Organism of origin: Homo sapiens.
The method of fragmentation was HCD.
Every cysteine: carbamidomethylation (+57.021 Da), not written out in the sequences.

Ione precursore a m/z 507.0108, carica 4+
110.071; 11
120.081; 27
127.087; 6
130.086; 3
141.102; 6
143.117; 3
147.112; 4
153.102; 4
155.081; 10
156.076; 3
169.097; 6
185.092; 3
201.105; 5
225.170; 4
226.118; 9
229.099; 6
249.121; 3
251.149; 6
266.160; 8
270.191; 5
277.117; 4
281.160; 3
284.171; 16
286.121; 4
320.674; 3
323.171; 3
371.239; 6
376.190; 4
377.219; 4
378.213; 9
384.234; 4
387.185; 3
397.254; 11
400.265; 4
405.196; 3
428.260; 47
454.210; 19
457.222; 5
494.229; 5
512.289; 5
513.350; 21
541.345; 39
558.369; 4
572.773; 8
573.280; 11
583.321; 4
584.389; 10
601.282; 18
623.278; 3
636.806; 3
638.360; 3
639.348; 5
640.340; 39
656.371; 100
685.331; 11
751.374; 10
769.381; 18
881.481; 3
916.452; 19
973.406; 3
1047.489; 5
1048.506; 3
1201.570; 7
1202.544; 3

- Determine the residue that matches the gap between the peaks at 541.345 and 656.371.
  The difference is 115.026, which corresponds to aspartate (D), residue mass 115.027.

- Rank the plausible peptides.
  1. RITGLDPAGPMFEGADIHK 99%

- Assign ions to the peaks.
  147.112  y1
284.171  y2
397.254  y3
583.321  y5
640.340  y6
320.674  y6++
769.381  y7
916.452  y8
1047.489  y9
572.773  y10++
1201.570  y11
601.282  y11++
636.806  y12++
685.331  y13++
457.222  y13+++
270.191  b2
371.239  b3
428.260  b4
541.345  b5
656.371  b6
377.219  b7++
881.481  b9
130.086  y1-NH3
266.160  y2-H2O
751.374  y7-H2O
376.190  y7-H2O++
127.087  b2-NH3++
638.360  b6-H2O
639.348  b6-NH3
400.265  a4
513.350  a5
141.102  internal-PA-CO
155.081  internal-GP
169.097  internal-PA
201.105  internal-PM-CO
226.118  internal-PAG
229.099  internal-PM
249.121  internal-FE-CO
251.149  internal-IH
277.117  internal-FE
286.121  internal-GPM
323.171  internal-PAGP
387.185  internal-TGLD
454.210  internal-PAGPM
110.071  immonium H
120.081  immonium F

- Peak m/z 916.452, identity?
  m/z 916.452 represents y8, namely the last 8 residues (FEGADIHK), charge 1+.

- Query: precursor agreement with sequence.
  Theoretical m/z = 507.0110, thus error = -0.4 ppm.

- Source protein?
  Endothelial lipase (LIPG, Q9Y5X9), residues 188 to 206.

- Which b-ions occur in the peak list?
  b2, b3, b4, b5, b6, b7 and b9.